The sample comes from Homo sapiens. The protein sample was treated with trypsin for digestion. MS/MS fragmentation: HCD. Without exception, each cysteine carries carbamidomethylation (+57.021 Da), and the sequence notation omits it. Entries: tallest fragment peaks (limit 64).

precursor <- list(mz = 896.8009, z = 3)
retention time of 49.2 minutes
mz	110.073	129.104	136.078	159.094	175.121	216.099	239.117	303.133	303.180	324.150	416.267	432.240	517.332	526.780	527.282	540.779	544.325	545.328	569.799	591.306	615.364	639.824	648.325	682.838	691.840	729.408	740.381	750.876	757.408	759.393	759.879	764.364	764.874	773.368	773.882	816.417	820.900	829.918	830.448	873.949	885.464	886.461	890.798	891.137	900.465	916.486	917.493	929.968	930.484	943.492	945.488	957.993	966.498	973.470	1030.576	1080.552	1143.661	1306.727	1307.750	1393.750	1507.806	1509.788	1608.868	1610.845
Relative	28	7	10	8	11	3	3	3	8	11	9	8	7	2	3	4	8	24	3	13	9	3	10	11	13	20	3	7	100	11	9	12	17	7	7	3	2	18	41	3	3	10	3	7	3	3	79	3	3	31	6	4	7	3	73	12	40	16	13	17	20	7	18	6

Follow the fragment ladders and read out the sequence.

Precursor m/z 896.8009, charge 3+, neutral mass 2687.381 Da.

y series, C-terminal residue first, counted from water plus a proton (19.018):
y1 175.121: +156.103 = R
y2 303.180: +128.059 = Q
y3 416.267: +113.087 = L/I
y4 544.325: +128.058 = Q
y5 615.364: +71.039 = A
y6 729.408: +114.044 = N
y8 917.493: +188.085 = a gap (could be S + T, in either order)
y9 1030.576: +113.083 = L/I
y10 1143.661: +113.085 = L/I
y11 1306.727: +163.066 = Y
y12 1393.750: +87.023 = S
y13 1507.806: +114.056 = N
y14 1608.868: +101.062 = T
MH+ - last y ion: 1079.52 = a stretch of undetermined residues

The b series is read from the N-terminus and starts from a proton (1.007):
b? 432.240: +431.233 = a stretch of undetermined residues
b? 545.328: +113.088 = L/I
b? 757.408: +212.080 = a gap (could be D + P, in either order)
b? 943.492: +186.084 = W
b? 1080.552: +137.060 = H

What the steps support is <gap 431.233>L<gap 212.080>WHTNSYLL<gap 188.085>NAQLQR; they leave the rest open. L = Leu or Ile.

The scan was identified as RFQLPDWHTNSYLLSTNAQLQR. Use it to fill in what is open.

431.233 = RFQ (calculated 431.228)
212.080 = PD (calculated 212.080)
188.085 = ST (calculated 188.080)
Total: 2687.357 Da calculated, 2687.381 Da from the precursor.

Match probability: 99%
Fragment annotation: {"H immonium": 110.073, "Y immonium": 136.078, "W immonium": 159.094, "y1": 175.121, "int TN": 216.099, "int HT": 239.117, "int TNS": 303.133, "y2": 303.180, "int WH": 324.150, "y3": 416.267, "b3": 432.240, "a4": 517.332, "b8++": 540.779, "y4": 544.325, "b4": 545.328, "b9++": 591.306, "y5": 615.364, "b10++": 648.325, "b11-H2O++": 682.838, "b11++": 691.840, "y6": 729.408, "b6-NH3": 740.381, "b6": 757.408, "b12-H2O++": 764.364, "b12++": 773.368, "b13++": 829.918, "b14++": 886.461, "parent-H2O+++": 890.798, "parent-NH3+++": 891.137, "y8-NH3": 900.465, "y8": 917.493, "b15++": 929.968, "b7": 943.492, "y16-NH3++": 957.993, "y16++": 966.498, "y9": 1030.576, "b8": 1080.552, "y10": 1143.661, "y11": 1306.727, "y12": 1393.750, "y13": 1507.806, "y14": 1608.868}